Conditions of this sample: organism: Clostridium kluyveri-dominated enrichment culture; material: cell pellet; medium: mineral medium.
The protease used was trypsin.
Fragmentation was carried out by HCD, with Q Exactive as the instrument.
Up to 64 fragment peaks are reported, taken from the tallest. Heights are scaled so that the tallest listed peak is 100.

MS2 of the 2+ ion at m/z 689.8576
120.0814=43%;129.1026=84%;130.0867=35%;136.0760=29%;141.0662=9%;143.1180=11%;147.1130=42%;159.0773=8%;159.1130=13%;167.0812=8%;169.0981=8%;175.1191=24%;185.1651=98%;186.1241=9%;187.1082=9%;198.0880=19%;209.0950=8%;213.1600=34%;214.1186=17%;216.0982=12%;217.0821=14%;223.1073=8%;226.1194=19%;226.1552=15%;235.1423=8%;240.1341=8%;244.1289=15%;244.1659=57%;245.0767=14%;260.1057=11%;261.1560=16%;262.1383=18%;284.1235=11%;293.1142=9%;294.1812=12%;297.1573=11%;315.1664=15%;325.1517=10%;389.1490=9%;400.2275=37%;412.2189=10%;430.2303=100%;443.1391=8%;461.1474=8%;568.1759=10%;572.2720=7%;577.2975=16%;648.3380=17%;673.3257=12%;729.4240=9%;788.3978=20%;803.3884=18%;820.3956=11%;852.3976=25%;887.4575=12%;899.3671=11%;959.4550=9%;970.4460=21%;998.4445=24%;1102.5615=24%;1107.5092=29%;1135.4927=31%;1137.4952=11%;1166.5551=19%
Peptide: LVGSAVGM(ox)AFPADK 99%
Monoisotopic mass: 1377.6962 Da | Cleavages seen: 7 of 13 | Order not fixed by the main ion series: L1-V2, G3-V6, G7-M8, P11-A12
Peak annotations: 147.1130: y1, 262.1383: y2, 430.2303: y4, 577.2975: y5, 648.3380: y6, 852.3976: y8, 1166.5551: y12, 213.1600: b2, 129.1026: y1-H2O, 130.0867: y1-NH3, 244.1289: y2-H2O, 315.1664: y3-H2O, 412.2189: y4-H2O, 788.3978: y8-CH4SO, 887.4575: y9-CH4SO, 1102.5615: y12-CH4SO, 185.1651: a2, 198.0880: int. GSA-H2O, 216.0982: int. GSA, 284.1235: int. PAD, 120.0814: Imm-F